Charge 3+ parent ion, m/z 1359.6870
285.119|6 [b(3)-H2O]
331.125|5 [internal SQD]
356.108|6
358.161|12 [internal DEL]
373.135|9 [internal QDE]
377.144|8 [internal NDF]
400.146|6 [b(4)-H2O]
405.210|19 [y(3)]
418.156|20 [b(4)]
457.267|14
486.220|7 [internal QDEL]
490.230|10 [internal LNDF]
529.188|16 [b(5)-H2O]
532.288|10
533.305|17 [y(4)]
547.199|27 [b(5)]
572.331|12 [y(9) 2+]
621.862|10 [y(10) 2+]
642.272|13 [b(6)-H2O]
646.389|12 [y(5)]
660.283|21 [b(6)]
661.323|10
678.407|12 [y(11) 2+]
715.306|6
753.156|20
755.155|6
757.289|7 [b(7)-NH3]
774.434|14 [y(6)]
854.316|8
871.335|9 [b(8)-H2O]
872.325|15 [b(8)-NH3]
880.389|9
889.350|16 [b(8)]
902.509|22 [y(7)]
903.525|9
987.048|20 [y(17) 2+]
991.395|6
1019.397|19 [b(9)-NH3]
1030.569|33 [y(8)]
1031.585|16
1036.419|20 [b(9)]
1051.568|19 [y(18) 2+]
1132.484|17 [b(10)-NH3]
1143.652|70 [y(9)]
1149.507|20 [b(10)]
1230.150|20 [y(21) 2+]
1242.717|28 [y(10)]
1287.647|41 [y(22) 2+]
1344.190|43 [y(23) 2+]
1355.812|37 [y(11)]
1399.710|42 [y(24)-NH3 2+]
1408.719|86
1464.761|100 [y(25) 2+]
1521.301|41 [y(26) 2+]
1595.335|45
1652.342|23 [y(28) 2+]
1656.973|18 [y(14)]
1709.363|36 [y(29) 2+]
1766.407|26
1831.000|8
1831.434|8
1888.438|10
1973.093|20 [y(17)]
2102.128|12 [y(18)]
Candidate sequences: {"SSQDELNDFIIQLDEEVEGMQSTILVLQQQLKETR": "99%"}
Chemical formula: C174H286N46O64S
Protein match: Pre-mRNA-splicing regulator WTAP (Wtap, Q9ER69)
Location: 199-233
Observed mass: 4076.039 Da
Residues whose order the peaks leave open: S1-D4, I11-Q12, E15-V17, G19-Q21, S22-I24, E33-R35

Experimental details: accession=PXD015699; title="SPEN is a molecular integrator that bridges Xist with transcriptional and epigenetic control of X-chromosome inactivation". The sample originates from Mus musculus. Conditions of this sample: material: nuclear extract; extract: GFP-trap immunoprecipitate. Protease: trypsin. These are HCD spectra acquired on Q Exactive HF-X.